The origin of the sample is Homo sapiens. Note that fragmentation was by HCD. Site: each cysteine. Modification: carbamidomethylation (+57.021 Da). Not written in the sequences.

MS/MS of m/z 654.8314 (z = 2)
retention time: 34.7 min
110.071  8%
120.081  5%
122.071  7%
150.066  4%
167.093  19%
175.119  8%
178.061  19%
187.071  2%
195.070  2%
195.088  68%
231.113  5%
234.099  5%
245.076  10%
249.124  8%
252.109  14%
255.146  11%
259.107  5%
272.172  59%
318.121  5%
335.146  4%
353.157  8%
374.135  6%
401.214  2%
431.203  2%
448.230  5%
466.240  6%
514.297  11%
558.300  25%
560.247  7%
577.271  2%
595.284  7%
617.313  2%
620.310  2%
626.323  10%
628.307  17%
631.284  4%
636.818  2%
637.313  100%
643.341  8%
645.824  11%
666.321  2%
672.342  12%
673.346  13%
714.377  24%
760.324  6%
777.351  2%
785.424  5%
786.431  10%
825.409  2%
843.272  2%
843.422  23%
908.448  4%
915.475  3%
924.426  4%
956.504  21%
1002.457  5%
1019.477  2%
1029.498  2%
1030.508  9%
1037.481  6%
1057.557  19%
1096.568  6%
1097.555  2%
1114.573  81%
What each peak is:
ion	m/z
immonium H	110.071
a2	167.093
y1	175.119
b2	195.088
b3-H2O	234.099
b3	252.109
y2-NH3	255.146
y2	272.172
b4-H2O	335.146
b4	353.157
y3	401.214
b5-H2O	448.230
b5	466.240
y4	514.297
b6-H2O	577.271
b6	595.284
y11-H2O(2+)	617.313
y11(2+)	626.323
y5	643.341
parent-H2O(2+)	645.824
b7	666.321
y6	714.377
b8-H2O	777.351
y7-H2O	825.409
y7	843.422
b9	908.448
y8	956.504
b10-H2O	1019.477
b10	1037.481
y9	1057.557
y10-H2O	1096.568
y10-NH3	1097.555
y10	1114.573
Proposed sequence: GHGTLEAELEPR 0.99
From protein: RCC1 domain-containing protein 1 (RCCD1, A6NED2) | Protein positions: 191-202 | Species: Homo sapiens | Observed mass: 1307.648 Da | Stretches of unproven order: none